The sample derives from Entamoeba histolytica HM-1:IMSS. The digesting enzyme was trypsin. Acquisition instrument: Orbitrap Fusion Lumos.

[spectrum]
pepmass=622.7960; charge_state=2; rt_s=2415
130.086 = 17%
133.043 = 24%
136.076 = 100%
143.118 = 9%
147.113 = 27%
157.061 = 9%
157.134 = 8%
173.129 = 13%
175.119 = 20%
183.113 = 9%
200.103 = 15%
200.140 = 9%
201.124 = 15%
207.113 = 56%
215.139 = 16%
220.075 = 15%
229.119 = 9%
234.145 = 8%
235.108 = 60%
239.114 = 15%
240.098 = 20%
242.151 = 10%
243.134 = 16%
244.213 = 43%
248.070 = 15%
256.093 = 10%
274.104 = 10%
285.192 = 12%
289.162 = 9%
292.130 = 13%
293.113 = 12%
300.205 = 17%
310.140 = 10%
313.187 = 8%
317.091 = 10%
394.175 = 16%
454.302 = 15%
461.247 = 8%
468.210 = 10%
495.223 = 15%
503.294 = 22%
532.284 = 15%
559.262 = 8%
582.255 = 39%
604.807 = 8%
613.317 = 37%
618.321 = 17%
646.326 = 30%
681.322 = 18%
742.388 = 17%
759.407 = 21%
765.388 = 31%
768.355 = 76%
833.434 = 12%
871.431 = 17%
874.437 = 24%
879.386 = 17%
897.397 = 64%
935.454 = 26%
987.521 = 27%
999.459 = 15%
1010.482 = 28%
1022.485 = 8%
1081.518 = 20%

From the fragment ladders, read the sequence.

Neutral precursor mass: 1243.577 Da, from m/z 622.7960 at charge 2+.

y ions in order from the C-terminus, measured from water plus a proton (19.018):
y1 147.113: +128.095 = K
y2 234.145: +87.032 = S
y3 394.175: +160.030 = C(+57.02)
y4 495.223: +101.048 = T
y5 582.255: +87.032 = S
y6 681.322: +99.067 = V
y7 768.355: +87.033 = S
y8 897.397: +129.042 = E
y9 1010.482: +113.085 = L/I
y10 1081.518: +71.036 = A
Taking the last y ion from MH+ leaves 163.07 = Y

The spectrum is assigned to YAIESVSTC[+57.0215]SK, calculated mass 1243.575 Da. Note that the steps do not separate L from I.

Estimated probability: 0.99
Peaks accounted for: [(130.086, "y1-NH3"), (133.043, "immonium C(cam)"), (136.076, "immonium Y"), (147.113, "y1"), (207.113, "a2"), (215.139, "int IE-CO"), (234.145, "y2"), (235.108, "b2"), (243.134, "int IE"), (394.175, "y3"), (495.223, "y4"), (582.255, "y5"), (681.322, "y6"), (768.355, "y7"), (879.386, "y8-H2O"), (897.397, "y8"), (1010.482, "y9"), (1081.518, "y10")]
Apparently also in the isolation window: C[+57.0215]SSM[+15.9949]FDTLNR [z=2] - y1 175.119, b2 248.070, y2 289.162, y4 503.294, y5 618.321, y6 765.388, y8 999.459